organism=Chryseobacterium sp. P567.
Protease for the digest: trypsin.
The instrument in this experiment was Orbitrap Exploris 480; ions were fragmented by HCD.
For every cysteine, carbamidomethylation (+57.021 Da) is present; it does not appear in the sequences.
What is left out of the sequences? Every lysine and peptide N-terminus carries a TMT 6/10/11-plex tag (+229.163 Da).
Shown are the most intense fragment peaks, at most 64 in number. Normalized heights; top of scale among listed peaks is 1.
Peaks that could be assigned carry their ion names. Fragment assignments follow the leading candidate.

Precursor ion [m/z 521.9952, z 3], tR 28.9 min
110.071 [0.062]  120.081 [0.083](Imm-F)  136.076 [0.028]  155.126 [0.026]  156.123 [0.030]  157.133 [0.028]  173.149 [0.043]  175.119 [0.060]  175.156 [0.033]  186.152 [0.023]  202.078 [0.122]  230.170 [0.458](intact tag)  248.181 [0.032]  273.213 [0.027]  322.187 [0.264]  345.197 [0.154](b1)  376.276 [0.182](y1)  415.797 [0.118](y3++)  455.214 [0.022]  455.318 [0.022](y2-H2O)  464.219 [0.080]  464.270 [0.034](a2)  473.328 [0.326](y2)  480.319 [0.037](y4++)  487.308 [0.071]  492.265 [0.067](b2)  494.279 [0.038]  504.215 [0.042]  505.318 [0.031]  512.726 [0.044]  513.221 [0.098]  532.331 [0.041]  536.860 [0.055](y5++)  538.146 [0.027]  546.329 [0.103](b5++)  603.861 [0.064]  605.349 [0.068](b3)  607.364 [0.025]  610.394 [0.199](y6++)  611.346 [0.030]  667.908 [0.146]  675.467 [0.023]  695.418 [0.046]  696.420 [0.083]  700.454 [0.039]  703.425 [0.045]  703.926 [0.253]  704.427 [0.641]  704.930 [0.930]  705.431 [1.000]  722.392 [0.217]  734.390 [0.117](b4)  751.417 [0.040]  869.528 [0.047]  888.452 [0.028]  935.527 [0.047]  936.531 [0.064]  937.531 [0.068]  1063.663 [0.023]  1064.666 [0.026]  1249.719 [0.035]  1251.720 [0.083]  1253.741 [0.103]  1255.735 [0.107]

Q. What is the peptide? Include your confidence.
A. DFLEKPK (prob. 0.99)

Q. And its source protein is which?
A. Magnesium-transporting ATPase, P-type 1 (mgtA, A0AAD0Z0D1, Chryseobacterium indologenes), residues 743 to 749.

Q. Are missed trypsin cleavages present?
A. None.